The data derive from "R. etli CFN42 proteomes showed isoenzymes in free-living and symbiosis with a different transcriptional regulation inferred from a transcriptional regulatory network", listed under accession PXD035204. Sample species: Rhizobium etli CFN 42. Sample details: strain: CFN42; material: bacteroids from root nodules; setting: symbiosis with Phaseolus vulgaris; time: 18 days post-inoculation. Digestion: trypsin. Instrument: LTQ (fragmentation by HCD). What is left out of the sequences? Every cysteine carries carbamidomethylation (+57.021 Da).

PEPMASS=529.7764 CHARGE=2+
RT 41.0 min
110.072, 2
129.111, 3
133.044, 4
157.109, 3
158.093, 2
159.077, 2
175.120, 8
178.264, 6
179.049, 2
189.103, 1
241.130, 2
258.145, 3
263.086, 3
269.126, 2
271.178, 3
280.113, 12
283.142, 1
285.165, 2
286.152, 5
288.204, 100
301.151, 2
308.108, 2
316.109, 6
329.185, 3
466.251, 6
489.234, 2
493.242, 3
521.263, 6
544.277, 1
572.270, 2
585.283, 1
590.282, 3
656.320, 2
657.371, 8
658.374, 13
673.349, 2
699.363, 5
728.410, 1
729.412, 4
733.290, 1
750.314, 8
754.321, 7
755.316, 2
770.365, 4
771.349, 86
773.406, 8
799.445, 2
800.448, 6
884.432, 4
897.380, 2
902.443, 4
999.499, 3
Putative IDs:
- RQ[Deamidated]PMAADLR (confident, 99%)
Mods: deamidation on Q2 | Formula: C43H75N15O14S | Theoretical neutral mass: 1057.5339 Da | Precursor mass error: +4.1 ppm | Bond coverage: 6 of 8 | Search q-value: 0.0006 | Source protein: Phosphate-specific transport system accessory protein PhoU (phoU, Q2KCV4) | Organism: Rhizobium etli | Order not fixed by the main ion series: P3-A5
Fragment matches:
ion	m/z
y1-H2O	157.109
y1-NH3	158.093
y1	175.120
b2-NH3	269.126
y2-NH3	271.178
b2	286.152
y2	288.204
p-NH3++	521.263
b5	585.283
b6	656.320
b7-NH3	754.321
b7	771.349
y7	773.406
b8	884.432
y8	902.443